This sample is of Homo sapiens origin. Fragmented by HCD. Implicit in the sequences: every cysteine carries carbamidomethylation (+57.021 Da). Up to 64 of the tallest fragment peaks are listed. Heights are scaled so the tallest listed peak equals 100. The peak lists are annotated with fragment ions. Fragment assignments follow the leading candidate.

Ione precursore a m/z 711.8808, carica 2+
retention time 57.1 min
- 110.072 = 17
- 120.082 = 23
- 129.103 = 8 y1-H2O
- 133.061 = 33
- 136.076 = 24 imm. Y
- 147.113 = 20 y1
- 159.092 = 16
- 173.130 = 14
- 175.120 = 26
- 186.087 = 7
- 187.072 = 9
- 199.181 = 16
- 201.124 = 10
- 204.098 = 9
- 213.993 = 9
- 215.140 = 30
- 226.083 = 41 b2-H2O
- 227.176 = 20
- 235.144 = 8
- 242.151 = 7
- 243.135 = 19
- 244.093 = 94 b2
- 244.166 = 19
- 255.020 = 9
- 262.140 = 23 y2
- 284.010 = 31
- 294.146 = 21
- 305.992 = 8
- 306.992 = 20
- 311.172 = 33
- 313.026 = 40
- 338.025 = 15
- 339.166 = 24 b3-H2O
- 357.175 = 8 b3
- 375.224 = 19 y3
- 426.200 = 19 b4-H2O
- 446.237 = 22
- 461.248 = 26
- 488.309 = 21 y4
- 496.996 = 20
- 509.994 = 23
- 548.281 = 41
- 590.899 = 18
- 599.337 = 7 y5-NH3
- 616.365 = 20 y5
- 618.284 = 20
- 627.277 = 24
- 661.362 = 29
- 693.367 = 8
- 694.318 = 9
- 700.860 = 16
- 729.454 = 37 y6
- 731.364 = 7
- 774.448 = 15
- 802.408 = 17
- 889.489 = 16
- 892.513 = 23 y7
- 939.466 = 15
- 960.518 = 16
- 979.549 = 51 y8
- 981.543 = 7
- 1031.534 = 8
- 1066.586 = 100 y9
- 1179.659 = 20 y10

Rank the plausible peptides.
ENISSYLQLIDK (99%)

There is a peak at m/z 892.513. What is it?
The ion at m/z 892.513 is y7, corresponding to the last 7 residues (YLQLIDK), charge 1+.

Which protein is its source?
Protein Smaug homolog 1 (SAMD4A, Q9UPU9), residues 516 to 527.